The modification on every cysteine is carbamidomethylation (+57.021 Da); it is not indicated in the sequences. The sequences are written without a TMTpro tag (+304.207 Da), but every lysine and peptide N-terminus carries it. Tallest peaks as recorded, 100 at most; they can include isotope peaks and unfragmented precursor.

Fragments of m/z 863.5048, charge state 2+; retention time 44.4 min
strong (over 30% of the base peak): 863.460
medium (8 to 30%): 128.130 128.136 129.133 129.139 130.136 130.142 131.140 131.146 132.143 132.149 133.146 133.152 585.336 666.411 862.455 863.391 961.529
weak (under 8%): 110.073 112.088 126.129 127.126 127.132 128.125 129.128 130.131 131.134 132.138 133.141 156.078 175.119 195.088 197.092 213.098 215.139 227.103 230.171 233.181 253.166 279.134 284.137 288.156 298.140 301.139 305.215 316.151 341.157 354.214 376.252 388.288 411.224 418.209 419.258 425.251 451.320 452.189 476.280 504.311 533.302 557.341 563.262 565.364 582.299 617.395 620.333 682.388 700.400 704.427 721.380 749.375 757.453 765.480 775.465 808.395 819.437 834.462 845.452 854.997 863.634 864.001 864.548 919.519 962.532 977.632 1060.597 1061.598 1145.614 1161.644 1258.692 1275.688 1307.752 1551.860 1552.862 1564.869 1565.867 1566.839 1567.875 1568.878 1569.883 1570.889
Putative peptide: NGGSEIVVTNK
Assignment confidence: 99%
Formula: C62[13C]14H130N16[15N]4O24 | Calculated mass: 1724.9918 Da | Mass error: +1.9 ppm | Share of listed intensity explained: 51% | Bond coverage: 9 of 10 | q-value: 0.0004 | From protein: E3 ubiquitin-protein ligase NEDD4 (NEDD4, P46934) | Observed mass: 1724.995 Da
Matched peaks: 126.13 is reporter, 127.13 is reporter, 127.13 is reporter, 128.13 is reporter, 128.13 is reporter, 128.14 is reporter, 129.13 is reporter, 129.13 is reporter, 129.14 is reporter, 130.13 is reporter, 130.14 is reporter, 130.14 is reporter, 131.13 is reporter, 131.14 is reporter, 131.15 is reporter, 132.14 is reporter, 132.14 is reporter, 132.15 is reporter, 133.14 is reporter, 133.15 is reporter, 133.15 is reporter, 305.22 is intact tag, 419.26 is b1, 451.32 is y1, 476.28 is b2, 533.30 is b3, 565.36 is y2, 620.33 is b4, 666.41 is y3, 721.38 is a5, 749.38 is b5, 765.48 is y4, 855.00 is precursor-NH3^2, 961.53 is b7, 962.53 is b7 iso1, 977.63 is y6, 1060.60 is b8, 1061.60 is b8 iso1, 1161.64 is b9, 1275.69 is b10, 1307.75 is y10

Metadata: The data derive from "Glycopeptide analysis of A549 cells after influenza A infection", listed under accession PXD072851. Cells lysed in strong lysis buffer, trypsin digestion, TMT labelling, glycopeptide enrichment with phenylboronic acid beads (glyco proteome), off-line pre-fractionation, nano-LC-MS/MS on Orbitrap (Q Exactive Plus / Exploris 480). Sample conditions: organism: Homo sapiens; influenza A virus; strain: A549; material: cells; fraction: F13. The digest was prepared with trypsin. Fragmented using HCD.